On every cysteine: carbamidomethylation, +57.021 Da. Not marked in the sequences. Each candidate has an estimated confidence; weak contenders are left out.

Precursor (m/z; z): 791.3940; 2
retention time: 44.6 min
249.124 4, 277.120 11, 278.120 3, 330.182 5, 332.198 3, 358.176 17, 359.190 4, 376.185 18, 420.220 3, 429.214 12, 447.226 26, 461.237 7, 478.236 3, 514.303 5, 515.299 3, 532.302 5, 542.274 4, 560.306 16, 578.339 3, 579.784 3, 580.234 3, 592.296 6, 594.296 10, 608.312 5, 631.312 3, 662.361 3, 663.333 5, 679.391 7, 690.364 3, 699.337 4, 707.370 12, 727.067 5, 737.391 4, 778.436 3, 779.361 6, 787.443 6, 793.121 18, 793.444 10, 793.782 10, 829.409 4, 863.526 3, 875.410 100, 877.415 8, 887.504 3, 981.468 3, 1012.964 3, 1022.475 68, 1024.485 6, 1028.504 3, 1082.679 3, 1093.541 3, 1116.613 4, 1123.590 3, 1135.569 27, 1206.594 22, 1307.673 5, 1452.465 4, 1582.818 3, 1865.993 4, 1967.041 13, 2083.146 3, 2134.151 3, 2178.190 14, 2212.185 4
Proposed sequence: EFVALFPDATATGDK
Est. probability: 99%
Lower-ranked matches: none
Modifications: none | Chemical formula: C72H108N16O24 | Theoretical neutral mass: 1580.7722 Da | Precursor error: +0.8 ppm | Explained intensity: 59% | Protein match: RagB/SusD domain protein (Fjoh_1406, A5FK32) | Observed mass: 1580.773 Da | Residues the ladder does not order: E1-F2, P7-D8, T10-K15
Peak identities:
- y9+, 875.410
- y10+, 1022.475
- y11+, 1135.569
- b4+, 447.226
- y12+, 1206.594
- b3+, 376.185
- b3-H2O+, 358.176
- b5+, 560.306
- b6+, 707.370
- b4-H2O+, 429.214
- b2+, 277.120
- y6+, 592.296
- y7+, 663.333
- a2+, 249.124
- int(ALF), 332.198

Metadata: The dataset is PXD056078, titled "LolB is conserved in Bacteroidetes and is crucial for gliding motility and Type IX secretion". Species of origin: Flavobacterium johnsoniae. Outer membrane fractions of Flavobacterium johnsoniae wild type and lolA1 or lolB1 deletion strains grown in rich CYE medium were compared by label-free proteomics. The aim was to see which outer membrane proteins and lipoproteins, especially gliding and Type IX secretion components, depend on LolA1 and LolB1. Digest: trypsin. For these measurements the instrument was timsTOF Pro.